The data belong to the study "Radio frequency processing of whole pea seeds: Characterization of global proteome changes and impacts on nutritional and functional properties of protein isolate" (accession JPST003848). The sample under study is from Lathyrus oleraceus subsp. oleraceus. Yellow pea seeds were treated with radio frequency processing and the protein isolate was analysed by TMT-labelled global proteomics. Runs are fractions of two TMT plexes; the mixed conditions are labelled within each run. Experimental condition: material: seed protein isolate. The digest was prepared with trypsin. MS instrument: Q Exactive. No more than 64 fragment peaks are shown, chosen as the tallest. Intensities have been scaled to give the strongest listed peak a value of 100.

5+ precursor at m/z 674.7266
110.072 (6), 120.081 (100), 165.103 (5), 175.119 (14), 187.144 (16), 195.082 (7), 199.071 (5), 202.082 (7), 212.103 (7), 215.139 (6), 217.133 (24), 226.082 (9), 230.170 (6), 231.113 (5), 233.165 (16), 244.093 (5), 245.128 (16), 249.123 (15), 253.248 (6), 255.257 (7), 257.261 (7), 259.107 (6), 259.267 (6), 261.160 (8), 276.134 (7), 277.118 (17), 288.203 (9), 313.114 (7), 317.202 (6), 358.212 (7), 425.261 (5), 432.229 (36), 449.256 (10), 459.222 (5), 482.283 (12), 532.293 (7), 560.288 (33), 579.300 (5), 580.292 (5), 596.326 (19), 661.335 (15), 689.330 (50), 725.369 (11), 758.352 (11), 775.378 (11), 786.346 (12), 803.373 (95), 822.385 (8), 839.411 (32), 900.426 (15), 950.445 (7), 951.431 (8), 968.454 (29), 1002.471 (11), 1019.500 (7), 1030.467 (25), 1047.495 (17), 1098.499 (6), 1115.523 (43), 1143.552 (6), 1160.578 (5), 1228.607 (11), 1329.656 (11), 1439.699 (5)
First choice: (+229.16)-SDQENPFIFESNQFQTLFENENGHIR
Certainty: secure
Could also be: none in contention
Modifications: a TMT 6/10/11-plex tag on the N-terminus; Chemical formula: C146[13C]4H218N39[15N]O49; Calculated mass: 3368.5901 Da; Intensity explained: 89%; Backbone bonds with an ion: 19 of 25; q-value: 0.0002; Organism: Pisum sativum; Observed mass: 3368.597 Da
Fragment assignments:
110.072 6 imm(H)
120.081 100 imm(F)
165.103 5 unknown
175.119 14 y_1
187.144 16 internal TL-CO
195.082 7 unknown
199.071 5 unknown
202.082 7 internal SN
212.103 7 internal NP
215.139 6 internal TL
217.133 24 internal PF-CO
226.082 9 unknown
230.170 6 cleaved tag
231.113 5 unknown
233.165 16 internal FI-CO
244.093 5 internal DQ
245.128 16 internal PF
249.123 15 internal FE-CO
253.248 6 unknown
255.257 7 unknown
257.261 7 unknown
259.107 6 internal FE-H2O
259.267 6 unknown
261.160 8 internal FI
276.134 7 internal QF
277.118 17 internal FE
288.203 9 y_2
313.114 7 unknown
317.202 6 b_1
358.212 7 internal PFI
425.261 5 y_3
432.229 36 b_2
449.256 10 unknown
459.222 5 unknown
482.283 12 y_4
532.293 7 a_3
560.288 33 b_3
579.300 5 y_5-NH3
580.292 5 unknown
596.326 19 y_5
661.335 15 a_4
689.330 50 b_4
725.369 11 y_6
758.352 11 unknown
775.378 11 a_5
786.346 12 b_5-NH3
803.373 95 b_5
822.385 8 y_7-NH3
839.411 32 y_7
900.426 15 b_6
950.445 7 y_8-H2O
951.431 8 y_8-NH3
968.454 29 y_8
1002.471 11 unknown
1019.500 7 a_7
1030.467 25 b_7-NH3
1047.495 17 b_7
1098.499 6 y_9-NH3
1115.523 43 y_9
1143.552 6 b_8-NH3
1160.578 5 b_8
1228.607 11 y_10
1329.656 11 y_11
1439.699 5 y_12-H2O